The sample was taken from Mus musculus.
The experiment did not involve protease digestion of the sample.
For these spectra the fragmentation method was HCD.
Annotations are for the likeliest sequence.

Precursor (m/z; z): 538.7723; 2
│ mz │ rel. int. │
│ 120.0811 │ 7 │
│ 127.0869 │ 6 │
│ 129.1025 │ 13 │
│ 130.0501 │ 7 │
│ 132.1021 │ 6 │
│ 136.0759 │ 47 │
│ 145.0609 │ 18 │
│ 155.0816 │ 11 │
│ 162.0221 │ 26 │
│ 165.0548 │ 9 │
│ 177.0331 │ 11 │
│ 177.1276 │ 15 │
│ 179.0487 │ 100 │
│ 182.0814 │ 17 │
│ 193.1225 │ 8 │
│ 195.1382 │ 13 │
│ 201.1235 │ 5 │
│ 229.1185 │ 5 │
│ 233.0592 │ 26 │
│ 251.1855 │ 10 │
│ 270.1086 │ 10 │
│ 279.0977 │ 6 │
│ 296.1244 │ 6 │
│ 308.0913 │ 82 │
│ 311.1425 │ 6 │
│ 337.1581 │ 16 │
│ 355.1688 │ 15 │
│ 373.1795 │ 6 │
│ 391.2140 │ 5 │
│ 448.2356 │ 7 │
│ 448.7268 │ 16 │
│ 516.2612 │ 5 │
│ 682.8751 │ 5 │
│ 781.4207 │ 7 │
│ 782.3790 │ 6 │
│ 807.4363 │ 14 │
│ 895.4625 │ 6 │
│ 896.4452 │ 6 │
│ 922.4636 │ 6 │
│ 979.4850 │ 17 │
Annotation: a2 127.0869; Y immonium 136.0759; b2 155.0816; y1 182.0814; b3 270.1086; y2-NH3 279.0977; y2 296.1244; b7++ 391.2140; b8++ 448.2356; b7 781.4207; y6 807.4363; b8 895.4625; y7 922.4636; y8 979.4850
Hits:
1) PGDIRLENY, 99%
Modified residues: none
Theoretical neutral mass: 1075.5298 Da
Share of listed intensity explained: 27%
Bonds covered: 5 of 8
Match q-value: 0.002